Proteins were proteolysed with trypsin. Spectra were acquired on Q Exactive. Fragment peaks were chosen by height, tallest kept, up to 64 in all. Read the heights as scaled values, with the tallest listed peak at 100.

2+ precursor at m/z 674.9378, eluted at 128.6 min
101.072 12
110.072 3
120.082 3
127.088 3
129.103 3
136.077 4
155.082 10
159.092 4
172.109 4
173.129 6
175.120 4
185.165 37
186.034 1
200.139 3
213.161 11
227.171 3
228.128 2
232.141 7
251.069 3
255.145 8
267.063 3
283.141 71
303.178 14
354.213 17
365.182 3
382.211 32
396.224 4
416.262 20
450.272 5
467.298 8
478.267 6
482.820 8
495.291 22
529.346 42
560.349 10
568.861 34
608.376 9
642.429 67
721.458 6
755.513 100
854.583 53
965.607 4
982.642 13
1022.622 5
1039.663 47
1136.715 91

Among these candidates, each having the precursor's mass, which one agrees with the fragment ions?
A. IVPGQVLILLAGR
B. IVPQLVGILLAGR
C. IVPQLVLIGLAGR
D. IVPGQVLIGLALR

A. b and y ions matched to peaks: 14 for A, 10 for B, 8 for C and 11 for D.

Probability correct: 99%
Peak assignments: 175.120 (y1); 232.141 (y2); 303.178 (y3); 416.262 (y4); 529.346 (y5); 642.429 (y6); 755.513 (y7); 854.583 (y8); 982.642 (y9); 1039.663 (y10); 1136.715 (y11); 568.861 (y11(2+)); 213.161 (b2); 495.291 (b5); 965.607 (y9-NH3); 560.349 (y11-NH3(2+)); 478.267 (b5-NH3); 185.165 (a2); 467.298 (a5); 127.088 (int PG-CO); 155.082 (int PG); 283.141 (int PGQ); 382.211 (int VPGQ); 608.376 (int PGQVLI); 101.072 (imm Q)